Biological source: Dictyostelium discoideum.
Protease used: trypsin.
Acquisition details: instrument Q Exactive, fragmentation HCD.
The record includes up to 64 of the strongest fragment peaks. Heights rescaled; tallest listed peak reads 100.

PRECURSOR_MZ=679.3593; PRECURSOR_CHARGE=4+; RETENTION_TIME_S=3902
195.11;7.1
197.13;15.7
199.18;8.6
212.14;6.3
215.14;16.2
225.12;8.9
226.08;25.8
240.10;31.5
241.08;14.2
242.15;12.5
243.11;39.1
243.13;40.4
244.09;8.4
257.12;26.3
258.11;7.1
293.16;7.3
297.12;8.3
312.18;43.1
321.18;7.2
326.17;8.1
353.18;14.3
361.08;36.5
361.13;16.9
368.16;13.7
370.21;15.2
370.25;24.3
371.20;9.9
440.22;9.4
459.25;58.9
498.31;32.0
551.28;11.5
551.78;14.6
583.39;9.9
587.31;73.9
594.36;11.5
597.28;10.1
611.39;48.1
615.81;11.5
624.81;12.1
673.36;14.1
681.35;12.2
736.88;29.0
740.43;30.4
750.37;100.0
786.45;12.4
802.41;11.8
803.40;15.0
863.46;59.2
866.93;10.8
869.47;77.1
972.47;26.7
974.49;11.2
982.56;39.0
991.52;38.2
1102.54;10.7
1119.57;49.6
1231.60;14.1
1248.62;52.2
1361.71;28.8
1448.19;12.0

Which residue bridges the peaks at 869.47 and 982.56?
The spacing comes out at 113.09. That corresponds to leucine or isoleucine (L/I), residue mass 113.08.

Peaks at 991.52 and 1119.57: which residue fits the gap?
For a gap of 128.05, the match is glutamine (Q), with residue mass 128.06.

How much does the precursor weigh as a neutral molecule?
Computed: 2713.408 Da. Method: (m/z − 1.00728) × 4.

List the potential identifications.
1) KIQQIEELENQLEQQLYQFHR (99%)

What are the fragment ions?
y2 = 312.18, y3 = 459.25, y4 = 587.31, y5 = 750.37, y6 = 863.46, y7 = 991.52, y8 = 1119.57, y9 = 1248.62, y9++ = 624.81, y10 = 1361.71, y10++ = 681.35, y12++ = 802.41, y13++ = 866.93, b3 = 370.25, b4 = 498.31, b5 = 611.39, b6 = 740.43, b7 = 869.47, b8 = 982.56, y7-NH3 = 974.49, y8-NH3 = 1102.54, y8-NH3++ = 551.78, y9-NH3 = 1231.60, y9-H2O++ = 615.81, y11-NH3++ = 736.88, b5-NH3 = 594.36, a5 = 583.39, internal-IE-CO = 215.14, internal-IE-H2O = 225.12, internal-EN-H2O = 226.08, internal-EQ-H2O = 240.10, internal-IQ = 242.15, internal-NQ = 243.11, internal-IE = 243.13, internal-EN = 244.09, internal-QQ = 257.12, internal-EQ = 258.11, internal-QIE-H2O = 353.18, internal-QIE = 371.20

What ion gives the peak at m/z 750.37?
The signal at m/z 750.37 corresponds to y5, namely the last 5 residues (YQFHR), charge 1+.

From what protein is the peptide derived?
PH domain-containing protein DDB_G0275795 (DDB_G0275795, Q1ZXL0), residues 709 to 729.

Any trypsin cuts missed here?
n = 1; after K1.